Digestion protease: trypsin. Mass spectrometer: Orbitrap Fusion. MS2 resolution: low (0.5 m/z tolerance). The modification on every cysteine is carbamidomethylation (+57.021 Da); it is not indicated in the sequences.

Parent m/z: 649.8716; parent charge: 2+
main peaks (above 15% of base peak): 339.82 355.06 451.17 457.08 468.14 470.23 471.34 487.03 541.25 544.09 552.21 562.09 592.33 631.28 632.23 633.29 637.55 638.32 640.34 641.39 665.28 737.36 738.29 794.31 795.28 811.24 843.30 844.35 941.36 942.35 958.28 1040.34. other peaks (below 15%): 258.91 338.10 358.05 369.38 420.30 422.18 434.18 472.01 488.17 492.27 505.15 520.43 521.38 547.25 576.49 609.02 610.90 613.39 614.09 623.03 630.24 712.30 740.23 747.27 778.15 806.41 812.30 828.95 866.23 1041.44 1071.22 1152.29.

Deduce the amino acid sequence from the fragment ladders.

Given a precursor m/z of 649.8716 and a charge of 2+, the neutral mass equals 1297.729 Da.

y ions: C-terminus first, starting mass water plus a proton (19.018):
y(n) 470.23: +451.21 = a gap (residues unknown)
y(n) 541.25: +71.02 = A
y(n) 640.34: +99.09 = V
y(n) 737.36: +97.02 = P
y(n) 794.31: +56.95 = G
y(n) 941.36: +147.05 = F
Subtracting the last y ion from MH+: 357.38 = a gap (residues unknown)

b-ion ladder, read starting at the N-terminus, from a single proton (1.007):
b2 258.91: +257.90 = possibly E + E
b3 358.05: +99.14 = V
b4 505.15: +147.10 = F
b5 562.09: +56.94 = G

These singly charged ions give only part of the sequence: <gap 257.90>VFGPVA<gap 451.21>.

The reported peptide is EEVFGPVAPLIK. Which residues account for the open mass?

257.90 Da is EE, whose residues add up to 258.085.
451.21 Da is PLIK, whose residues add up to 451.316.
The peptide's calculated mass is 1297.728 Da.

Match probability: 99%
Interpreted peaks: [(470.23, "y4"), (541.25, "y5"), (640.34, "y6"), (737.36, "y7"), (369.38, "y7^2+"), (794.31, "y8"), (941.36, "y9"), (471.34, "y9^2+"), (258.91, "b2"), (358.05, "b3"), (505.15, "b4"), (562.09, "b5"), (355.06, "y3-H2O"), (487.03, "b4-H2O"), (544.09, "b5-H2O"), (740.23, "b7-H2O"), (811.24, "b8-H2O"), (738.29, "y7 M+1"), (795.28, "y8 M+1"), (812.30, "b8-H2O M+1"), (942.35, "y9 M+1")]